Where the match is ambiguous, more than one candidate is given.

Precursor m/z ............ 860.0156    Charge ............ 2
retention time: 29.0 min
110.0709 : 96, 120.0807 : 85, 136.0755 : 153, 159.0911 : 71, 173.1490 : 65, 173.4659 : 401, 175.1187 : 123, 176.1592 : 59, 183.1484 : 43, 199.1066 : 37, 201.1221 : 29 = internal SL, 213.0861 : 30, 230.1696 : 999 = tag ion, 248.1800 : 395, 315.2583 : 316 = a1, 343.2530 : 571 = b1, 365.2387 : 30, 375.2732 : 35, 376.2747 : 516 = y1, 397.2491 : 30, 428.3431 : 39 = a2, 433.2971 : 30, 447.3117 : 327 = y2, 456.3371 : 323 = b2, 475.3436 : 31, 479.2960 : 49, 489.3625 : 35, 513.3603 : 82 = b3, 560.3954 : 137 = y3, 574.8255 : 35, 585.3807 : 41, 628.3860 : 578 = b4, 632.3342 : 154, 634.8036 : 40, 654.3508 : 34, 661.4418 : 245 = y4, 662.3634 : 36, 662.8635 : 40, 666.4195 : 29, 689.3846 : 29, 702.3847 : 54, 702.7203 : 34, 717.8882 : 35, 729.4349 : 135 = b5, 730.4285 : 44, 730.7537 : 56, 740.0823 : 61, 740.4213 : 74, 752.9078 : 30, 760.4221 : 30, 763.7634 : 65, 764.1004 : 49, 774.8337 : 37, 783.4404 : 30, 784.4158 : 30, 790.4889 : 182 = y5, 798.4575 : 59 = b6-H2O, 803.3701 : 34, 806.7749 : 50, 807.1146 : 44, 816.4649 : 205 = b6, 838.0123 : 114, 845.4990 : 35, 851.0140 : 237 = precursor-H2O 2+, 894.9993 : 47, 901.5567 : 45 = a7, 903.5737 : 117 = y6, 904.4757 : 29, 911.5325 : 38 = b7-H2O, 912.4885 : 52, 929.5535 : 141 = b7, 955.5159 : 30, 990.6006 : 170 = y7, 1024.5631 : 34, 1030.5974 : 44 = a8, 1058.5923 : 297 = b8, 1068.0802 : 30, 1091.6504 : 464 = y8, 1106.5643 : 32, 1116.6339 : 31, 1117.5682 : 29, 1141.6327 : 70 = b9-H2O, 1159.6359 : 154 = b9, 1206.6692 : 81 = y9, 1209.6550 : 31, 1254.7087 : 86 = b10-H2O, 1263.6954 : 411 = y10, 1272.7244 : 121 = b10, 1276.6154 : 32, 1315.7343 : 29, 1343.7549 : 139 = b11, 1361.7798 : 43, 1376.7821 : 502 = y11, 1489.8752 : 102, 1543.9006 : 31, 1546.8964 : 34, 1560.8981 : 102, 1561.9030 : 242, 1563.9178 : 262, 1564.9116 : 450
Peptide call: [TMT6plex]-ILGDTSLETLAK[TMT6plex]
Estimated confidence: firm
Modified residues: a TMT 6/10/11-plex tag on the N-terminus and a TMT 6/10/11-plex tag on K12
Formula: C71[13C]8H137N15[15N]2O24
Theoretical neutral mass: 1718.0231 Da
Explained intensity: 62%
Protein match: Peptidyl-prolyl cis-trans isomerase (CTHT_0005270, G0RY36)
Protein positions: 126-137
Measured neutral mass: 1718.017 Da
Residues the ladder does not order: none

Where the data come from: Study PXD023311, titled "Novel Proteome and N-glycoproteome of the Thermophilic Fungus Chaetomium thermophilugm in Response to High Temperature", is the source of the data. Source organism: Thermochaetoides thermophila. Recorded for this sample: strain: CGMCC 3.17990; material: mycelium; medium: CCM medium; time: 3 days growth; temperature: 30, 50 and 55 °C mixed in one TMT set; fraction: 5. The digestion used trypsin. Spectra were acquired by HCD fragmentation; the instrument was Q Exactive Plus.